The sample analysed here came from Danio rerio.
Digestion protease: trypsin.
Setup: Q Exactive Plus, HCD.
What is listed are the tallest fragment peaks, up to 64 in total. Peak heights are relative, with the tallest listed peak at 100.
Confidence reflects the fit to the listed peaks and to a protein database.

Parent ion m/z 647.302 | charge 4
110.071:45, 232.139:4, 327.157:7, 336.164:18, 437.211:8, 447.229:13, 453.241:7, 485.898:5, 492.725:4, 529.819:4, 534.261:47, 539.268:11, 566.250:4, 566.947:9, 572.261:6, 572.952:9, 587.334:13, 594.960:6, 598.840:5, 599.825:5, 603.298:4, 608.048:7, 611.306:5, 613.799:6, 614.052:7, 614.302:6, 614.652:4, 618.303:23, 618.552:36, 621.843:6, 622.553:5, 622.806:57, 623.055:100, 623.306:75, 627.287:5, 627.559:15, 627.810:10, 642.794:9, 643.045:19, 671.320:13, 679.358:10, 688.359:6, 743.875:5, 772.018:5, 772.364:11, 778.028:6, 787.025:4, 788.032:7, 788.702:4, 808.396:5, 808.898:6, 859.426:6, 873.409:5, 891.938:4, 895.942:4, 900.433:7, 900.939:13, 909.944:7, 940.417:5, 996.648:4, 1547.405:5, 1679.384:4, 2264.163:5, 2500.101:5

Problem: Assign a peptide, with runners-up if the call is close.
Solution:
* [TMT6plex]-GRK[TMT6plex]EEDS[Phospho]DEETTHSSQGR | high

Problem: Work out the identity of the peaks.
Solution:
623.055,p-H3PO4++++ iso1
623.306,p-H3PO4++++ iso2
622.806,p-H3PO4++++
534.261,y5
110.071,imm H
643.045,p-NH3++++
336.164,y6++
671.320,y6
587.334,b6++
447.229,y4
772.364,y7
679.358,b8-H3PO4++
642.794,p-H2O++++
437.211,y8++
327.157,y6-H2O++
808.898,b10-H3PO4++ iso1
621.843,b7-H3PO4++
485.898,b8+++
873.409,y8
808.396,b10-H3PO4++
743.875,b9-H3PO4++
232.139,y2
529.819,b5++
566.250,y10++
492.725,y9-H2O++